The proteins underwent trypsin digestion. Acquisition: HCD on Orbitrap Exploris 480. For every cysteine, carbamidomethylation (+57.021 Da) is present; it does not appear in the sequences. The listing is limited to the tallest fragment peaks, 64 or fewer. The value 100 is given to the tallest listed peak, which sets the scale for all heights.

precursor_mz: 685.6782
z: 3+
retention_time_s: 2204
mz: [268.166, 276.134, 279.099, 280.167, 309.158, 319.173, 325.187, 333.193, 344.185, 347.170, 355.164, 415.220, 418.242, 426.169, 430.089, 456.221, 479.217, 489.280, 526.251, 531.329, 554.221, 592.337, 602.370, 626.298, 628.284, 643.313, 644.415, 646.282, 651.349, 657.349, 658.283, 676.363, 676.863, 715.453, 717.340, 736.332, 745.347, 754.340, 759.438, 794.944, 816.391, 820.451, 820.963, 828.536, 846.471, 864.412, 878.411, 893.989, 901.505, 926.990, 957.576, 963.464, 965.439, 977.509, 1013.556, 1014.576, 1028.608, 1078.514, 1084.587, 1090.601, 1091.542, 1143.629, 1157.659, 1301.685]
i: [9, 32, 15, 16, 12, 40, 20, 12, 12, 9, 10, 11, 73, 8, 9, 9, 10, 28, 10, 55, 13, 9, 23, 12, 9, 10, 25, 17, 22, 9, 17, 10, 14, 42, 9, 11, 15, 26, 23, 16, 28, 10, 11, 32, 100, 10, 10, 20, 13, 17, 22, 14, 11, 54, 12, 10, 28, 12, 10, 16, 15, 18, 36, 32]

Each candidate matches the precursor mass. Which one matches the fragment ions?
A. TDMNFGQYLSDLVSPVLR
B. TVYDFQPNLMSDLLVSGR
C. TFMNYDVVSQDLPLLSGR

B, peptide TVYDFQPNLMSDLLVSGR. For the b and y ions, the match counts are 1 for A, 14 for B and 2 for C.

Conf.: confident
Marked peaks: 276.134 [internal-FQ], 279.099 [internal-YD], 319.173 [y(3)], 325.187 [internal-PNL], 415.220 [y(8)-NH3++], 418.242 [y(4)], 426.169 [internal-YDF], 479.217 [b(4)], 531.329 [y(5)], 644.415 [y(6)], 651.349 [y(12)++], 736.332 [b(6)-H2O], 754.340 [b(6)], 759.438 [y(7)], 846.471 [y(8)], 965.439 [b(8)], 977.509 [y(9)], 1078.514 [b(9)], 1090.601 [y(10)], 1301.685 [y(12)]
Probable co-eluting peptide: TLEAEILLSAVGR (2+, m/z 686.40): 344.185 [b(3)], 489.280 [y(5)], 657.349 [b(6)], 715.453 [y(7)], 828.536 [y(8)], 957.576 [y(9)], 1028.608 [y(10)], 1157.659 [y(11)]